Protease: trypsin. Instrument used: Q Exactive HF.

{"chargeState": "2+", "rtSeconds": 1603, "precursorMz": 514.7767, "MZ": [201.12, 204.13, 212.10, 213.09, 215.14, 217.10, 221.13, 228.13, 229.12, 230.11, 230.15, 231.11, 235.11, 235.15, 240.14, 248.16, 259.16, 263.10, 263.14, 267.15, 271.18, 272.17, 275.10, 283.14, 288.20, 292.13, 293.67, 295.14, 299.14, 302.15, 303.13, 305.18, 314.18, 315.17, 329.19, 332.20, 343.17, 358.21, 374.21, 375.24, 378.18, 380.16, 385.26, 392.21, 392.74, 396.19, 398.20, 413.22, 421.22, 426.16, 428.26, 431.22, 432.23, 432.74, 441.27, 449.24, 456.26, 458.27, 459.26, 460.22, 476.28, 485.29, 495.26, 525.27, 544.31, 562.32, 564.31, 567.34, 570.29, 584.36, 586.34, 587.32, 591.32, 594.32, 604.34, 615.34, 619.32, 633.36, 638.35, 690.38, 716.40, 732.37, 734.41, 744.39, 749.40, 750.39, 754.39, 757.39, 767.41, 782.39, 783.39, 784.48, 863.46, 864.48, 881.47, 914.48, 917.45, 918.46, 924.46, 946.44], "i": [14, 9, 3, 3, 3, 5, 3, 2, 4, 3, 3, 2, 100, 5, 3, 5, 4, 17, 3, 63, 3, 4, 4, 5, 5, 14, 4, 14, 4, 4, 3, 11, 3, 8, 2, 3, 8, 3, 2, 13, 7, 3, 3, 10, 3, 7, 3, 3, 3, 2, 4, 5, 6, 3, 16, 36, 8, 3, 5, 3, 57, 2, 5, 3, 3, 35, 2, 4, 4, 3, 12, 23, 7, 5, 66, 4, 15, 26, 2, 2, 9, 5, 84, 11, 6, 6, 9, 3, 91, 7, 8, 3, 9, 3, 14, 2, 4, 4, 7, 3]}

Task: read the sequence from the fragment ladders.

The precursor sits at m/z 514.7767 with charge 2+, so the neutral mass is 1027.539 Da.

Starting from water plus a proton (19.018), the y series reads from the C-terminus:
y2 248.16: +229.14 = possibly K + T (order not shown)
y3 305.18: +57.02 = G
y4 392.21: +87.03 = S
y5 449.24: +57.03 = G
y6 562.32: +113.08 = L/I
y7 633.36: +71.04 = A
y8 734.41: +101.05 = T
y9 881.47: +147.06 = F
From the last y ion to the whole peptide (MH+): 147.08 = F

Starting from a proton (1.007), the b series reads from the N-terminus:
b2 295.14: +294.13 = maybe F + F
b3 396.19: +101.05 = T

What the steps support is FFTALGSG[229.14 Da]; they leave the rest open. L = Leu or Ile.

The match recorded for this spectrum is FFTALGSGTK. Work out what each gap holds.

229.14: TK, 229.143 by calculation
Whole peptide: calculated 1027.534 Da, measured 1027.539.

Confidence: near certain
Explained peaks: 248.16 (y2); 305.18 (y3); 392.21 (y4); 449.24 (y5); 562.32 (y6); 633.36 (y7); 734.41 (y8); 881.47 (y9); 295.14 (b2); 396.19 (b3); 230.15 (y2-H2O); 374.21 (y4-H2O); 431.22 (y5-H2O); 544.31 (y6-H2O); 716.40 (y8-H2O); 863.46 (y9-H2O); 378.18 (b3-H2O); 619.32 (b6-H2O); 267.15 (a2); 303.13 (int GSGT); 315.17 (int LGSG)